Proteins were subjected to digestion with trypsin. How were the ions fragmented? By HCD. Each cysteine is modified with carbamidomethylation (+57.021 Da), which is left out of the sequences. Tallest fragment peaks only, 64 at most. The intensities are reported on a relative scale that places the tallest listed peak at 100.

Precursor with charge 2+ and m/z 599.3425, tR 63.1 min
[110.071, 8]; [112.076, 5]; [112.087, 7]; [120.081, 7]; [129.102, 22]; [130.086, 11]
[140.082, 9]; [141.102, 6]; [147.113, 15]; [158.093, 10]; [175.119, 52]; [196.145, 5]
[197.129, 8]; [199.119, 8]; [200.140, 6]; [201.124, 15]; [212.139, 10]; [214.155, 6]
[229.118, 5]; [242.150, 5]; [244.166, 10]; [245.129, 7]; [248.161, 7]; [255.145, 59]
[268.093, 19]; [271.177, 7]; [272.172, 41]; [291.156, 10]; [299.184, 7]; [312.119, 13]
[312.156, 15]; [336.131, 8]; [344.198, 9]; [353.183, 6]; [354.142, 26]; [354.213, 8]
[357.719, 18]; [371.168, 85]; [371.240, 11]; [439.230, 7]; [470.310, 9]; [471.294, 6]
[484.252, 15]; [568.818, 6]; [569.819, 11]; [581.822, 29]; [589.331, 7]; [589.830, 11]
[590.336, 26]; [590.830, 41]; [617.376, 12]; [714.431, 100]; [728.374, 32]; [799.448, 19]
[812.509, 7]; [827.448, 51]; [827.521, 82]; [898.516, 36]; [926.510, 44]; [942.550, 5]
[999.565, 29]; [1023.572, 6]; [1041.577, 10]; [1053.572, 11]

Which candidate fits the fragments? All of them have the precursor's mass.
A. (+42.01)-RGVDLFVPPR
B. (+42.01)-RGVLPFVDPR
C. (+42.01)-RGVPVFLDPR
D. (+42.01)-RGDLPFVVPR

It is D, (+42.01)-RGDLPFVVPR. Matched b and y ions stand at 7 for A, 7 for B, 7 for C and 18 for D.

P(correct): 99%
Fragment assignments: 112.087: immonium R-NH3; 120.081: immonium F; 158.093: y(1)-NH3; 175.119: y(1); 197.129: int VP; 199.119: b(1); 201.124: int DL-CO; 229.118: int DL; 245.129: int PF; 255.145: y(2)-NH3; 272.172: y(2); 291.156: b(5)^2; 344.198: int PFV; 354.142: b(3)-NH3; 354.213: y(3)-NH3; 357.719: y(6)^2; 371.168: b(3); 371.240: y(3); 470.310: y(4); 484.252: b(4); 590.336: precursor-H2O^2; 590.830: precursor-NH3^2; 617.376: y(5); 714.431: y(6); 728.374: b(6); 799.448: a(7); 827.448: b(7); 827.521: y(7); 898.516: a(8); 926.510: b(8); 942.550: y(8); 999.565: y(9); 1023.572: b(9)